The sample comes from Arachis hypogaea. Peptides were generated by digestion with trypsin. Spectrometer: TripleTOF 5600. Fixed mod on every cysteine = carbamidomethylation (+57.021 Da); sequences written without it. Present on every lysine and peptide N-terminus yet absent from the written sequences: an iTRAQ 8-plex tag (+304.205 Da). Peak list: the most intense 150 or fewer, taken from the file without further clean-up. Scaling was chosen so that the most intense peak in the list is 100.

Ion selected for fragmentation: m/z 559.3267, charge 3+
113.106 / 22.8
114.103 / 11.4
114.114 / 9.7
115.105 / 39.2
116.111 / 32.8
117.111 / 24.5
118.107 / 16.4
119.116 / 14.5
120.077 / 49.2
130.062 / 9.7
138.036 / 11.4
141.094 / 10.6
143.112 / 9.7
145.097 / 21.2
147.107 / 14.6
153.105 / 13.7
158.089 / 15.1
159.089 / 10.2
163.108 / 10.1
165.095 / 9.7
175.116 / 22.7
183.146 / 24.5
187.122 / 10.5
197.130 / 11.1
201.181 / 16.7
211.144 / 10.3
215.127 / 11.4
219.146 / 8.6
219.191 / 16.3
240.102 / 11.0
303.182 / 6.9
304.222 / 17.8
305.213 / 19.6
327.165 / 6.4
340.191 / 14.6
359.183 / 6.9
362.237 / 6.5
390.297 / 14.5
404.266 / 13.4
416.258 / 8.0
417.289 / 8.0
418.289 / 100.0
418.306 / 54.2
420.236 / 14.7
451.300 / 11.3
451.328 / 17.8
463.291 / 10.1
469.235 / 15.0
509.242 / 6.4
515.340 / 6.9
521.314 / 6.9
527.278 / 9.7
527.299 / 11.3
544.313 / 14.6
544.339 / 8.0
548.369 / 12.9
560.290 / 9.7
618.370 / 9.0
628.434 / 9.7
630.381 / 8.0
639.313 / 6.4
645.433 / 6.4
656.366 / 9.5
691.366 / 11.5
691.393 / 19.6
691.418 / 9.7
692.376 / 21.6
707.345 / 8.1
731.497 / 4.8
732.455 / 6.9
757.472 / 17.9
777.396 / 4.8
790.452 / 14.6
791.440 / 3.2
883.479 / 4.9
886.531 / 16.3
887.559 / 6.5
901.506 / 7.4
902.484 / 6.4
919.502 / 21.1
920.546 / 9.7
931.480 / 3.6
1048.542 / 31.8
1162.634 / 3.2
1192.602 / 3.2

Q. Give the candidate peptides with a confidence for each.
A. IPLEEVFQQLR
Confidence: 99%

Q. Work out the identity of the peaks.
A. 113.106 reporter, 114.103 reporter, 114.114 reporter, 115.105 reporter, 116.111 reporter, 117.111 reporter, 118.107 reporter, 119.116 reporter, 158.089 y1-NH3, 175.116 y1, 305.213 tag ion, 390.297 a1, 416.258 y3, 418.289 b1, 515.340 b2, 527.299 y4-NH3, 544.313 y4, 628.434 b3, 691.393 y5, 757.472 b4, 790.452 y6, 886.531 b5, 901.506 y7-H2O, 902.484 y7-NH3, 919.502 y7, 1048.542 y8